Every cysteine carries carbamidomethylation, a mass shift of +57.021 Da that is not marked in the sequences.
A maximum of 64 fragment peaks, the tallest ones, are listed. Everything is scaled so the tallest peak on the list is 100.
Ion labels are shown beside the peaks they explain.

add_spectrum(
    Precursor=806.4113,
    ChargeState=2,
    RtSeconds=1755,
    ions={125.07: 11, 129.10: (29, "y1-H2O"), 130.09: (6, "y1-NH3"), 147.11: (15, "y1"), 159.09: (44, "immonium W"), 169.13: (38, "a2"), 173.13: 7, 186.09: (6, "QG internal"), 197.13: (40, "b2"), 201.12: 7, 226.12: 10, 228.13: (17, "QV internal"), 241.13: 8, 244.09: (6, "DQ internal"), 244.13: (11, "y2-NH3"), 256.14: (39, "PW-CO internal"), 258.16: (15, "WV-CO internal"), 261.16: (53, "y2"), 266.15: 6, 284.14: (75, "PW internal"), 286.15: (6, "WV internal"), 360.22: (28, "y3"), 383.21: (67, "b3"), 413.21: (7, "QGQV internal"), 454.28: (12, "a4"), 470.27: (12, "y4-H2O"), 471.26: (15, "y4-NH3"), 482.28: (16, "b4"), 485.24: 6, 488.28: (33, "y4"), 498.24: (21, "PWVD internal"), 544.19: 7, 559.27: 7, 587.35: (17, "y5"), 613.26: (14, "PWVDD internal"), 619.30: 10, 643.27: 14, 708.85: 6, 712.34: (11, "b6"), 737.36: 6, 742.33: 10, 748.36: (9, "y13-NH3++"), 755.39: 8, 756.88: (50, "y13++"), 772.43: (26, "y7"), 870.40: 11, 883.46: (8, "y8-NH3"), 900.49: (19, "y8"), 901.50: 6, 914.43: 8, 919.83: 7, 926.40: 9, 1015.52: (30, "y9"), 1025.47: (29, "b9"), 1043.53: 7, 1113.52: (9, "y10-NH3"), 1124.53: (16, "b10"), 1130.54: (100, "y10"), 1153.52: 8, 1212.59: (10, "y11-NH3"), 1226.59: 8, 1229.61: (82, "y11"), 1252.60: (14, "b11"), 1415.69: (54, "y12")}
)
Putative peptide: VPWVDDQGQVQVNK
Assignment confidence: firm, 99%
Mods: none
Formula: C71H110N20O23
Calculated monoisotopic mass: 1610.8053 Da
Bonds covered: 12 of 13

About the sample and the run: The study covers Anaerostipes caccae and Pseudoramibacter alactolyticus. Conditions of this sample: material: cells; time: mid-exponential phase. The digest was prepared with trypsin. Mass spectrometer Q Exactive, fragmentation HCD.